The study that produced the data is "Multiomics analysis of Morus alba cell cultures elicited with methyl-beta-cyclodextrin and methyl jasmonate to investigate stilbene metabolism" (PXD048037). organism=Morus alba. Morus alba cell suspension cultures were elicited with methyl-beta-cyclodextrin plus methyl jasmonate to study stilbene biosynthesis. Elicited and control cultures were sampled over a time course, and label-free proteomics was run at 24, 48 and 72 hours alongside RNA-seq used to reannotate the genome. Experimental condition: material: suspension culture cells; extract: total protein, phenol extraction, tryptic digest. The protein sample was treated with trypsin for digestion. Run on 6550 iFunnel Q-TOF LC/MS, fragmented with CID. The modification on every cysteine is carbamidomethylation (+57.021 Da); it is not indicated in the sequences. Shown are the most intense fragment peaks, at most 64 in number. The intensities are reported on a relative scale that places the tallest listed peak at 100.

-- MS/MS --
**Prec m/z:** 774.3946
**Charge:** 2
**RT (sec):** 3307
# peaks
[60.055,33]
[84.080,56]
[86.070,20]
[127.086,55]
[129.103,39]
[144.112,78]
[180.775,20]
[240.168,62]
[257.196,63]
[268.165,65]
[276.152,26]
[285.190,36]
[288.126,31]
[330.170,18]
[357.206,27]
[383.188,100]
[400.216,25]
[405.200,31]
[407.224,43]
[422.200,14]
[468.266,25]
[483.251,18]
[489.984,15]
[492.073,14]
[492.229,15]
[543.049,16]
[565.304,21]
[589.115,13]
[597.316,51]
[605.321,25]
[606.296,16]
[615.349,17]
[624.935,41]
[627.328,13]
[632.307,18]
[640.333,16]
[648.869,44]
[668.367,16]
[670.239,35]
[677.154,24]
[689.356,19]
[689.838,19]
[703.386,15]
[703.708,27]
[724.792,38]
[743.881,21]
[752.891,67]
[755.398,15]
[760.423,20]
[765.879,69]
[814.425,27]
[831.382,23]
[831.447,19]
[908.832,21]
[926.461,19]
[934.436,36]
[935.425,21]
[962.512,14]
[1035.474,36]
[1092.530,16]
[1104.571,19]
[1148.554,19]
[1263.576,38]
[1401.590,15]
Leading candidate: K[+43.0058]LDLTAEELSEEK (fairly confident)
Intensity explained: 46%
Cleavages seen: 9 of 12
Protein: Malate dehydrogenase (L484_021433, W9RPQ1)
Residues: 313-325
Observed mass: 1546.775 Da
What each peak is: 276.152 y(2); 405.200 y(3); 492.229 y(4); 605.321 y(5); 934.436 y(8); 1035.474 y(9); 1148.554 y(10); 1263.576 y(11); 632.307 y(11)++; 285.190 b(2); 400.216 b(3); 814.425 b(7); 129.103 y(1)-H2O; 268.165 b(2)-NH3; 383.188 b(3)-NH3; 597.316 b(5)-NH3; 668.367 b(6)-NH3; 926.461 b(8)-NH3; 144.112 a(1); 257.196 a(2); 765.879 parent-NH3++; 84.080 immonium K-NH3